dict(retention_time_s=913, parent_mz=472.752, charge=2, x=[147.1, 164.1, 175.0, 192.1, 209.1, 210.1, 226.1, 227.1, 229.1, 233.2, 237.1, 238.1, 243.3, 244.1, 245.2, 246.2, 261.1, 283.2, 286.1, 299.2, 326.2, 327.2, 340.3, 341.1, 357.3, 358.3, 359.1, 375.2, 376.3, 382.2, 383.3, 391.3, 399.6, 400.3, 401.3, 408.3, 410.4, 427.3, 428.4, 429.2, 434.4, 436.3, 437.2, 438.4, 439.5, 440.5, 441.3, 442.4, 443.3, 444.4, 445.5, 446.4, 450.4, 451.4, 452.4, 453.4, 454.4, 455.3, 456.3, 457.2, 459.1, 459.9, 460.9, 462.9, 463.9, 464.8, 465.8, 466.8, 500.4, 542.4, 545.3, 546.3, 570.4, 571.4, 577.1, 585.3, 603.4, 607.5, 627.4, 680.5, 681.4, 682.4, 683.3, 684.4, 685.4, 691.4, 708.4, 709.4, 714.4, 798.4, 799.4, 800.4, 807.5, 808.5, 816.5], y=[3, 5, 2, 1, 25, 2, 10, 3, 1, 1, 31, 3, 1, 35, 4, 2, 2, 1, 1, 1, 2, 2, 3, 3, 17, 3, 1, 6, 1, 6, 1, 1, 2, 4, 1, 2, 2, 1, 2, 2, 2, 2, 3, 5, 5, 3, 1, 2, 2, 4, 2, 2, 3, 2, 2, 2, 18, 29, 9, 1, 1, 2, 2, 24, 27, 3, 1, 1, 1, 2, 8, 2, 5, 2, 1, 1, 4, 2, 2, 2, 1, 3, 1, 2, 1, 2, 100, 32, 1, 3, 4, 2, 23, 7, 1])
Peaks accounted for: y1 = 147.1, y2 = 261.1, y4 = 375.2, y6 = 545.3, y7 = 708.4, y8 = 807.5, b2 = 237.1, b3 = 400.3, b5 = 570.4, b7 = 684.4, b8 = 798.4, y2-NH3 = 244.1, b3-H2O = 382.2, a2 = 209.1, prec-H2O++ = 463.9, y4 13C = 376.3, b3-H2O 13C = 383.3, y6 13C = 546.3, b5 13C = 571.4, b7 13C = 685.4, y7 13C = 709.4, y8 13C = 808.5
Ranked matches:
#1 HVYAVGGNK (99%)
Modifications: none | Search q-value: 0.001 | From protein: Xylose transport system permease protein XylH (SAMN02745229_01100, A0A1M5WP62)

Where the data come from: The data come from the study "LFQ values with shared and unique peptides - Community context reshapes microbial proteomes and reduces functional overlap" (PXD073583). The sample: medium: YCFA medium. Protease used: trypsin. How were the ions fragmented? By CID. Low-resolution MS/MS; allow 0.5 m/z on fragment masses.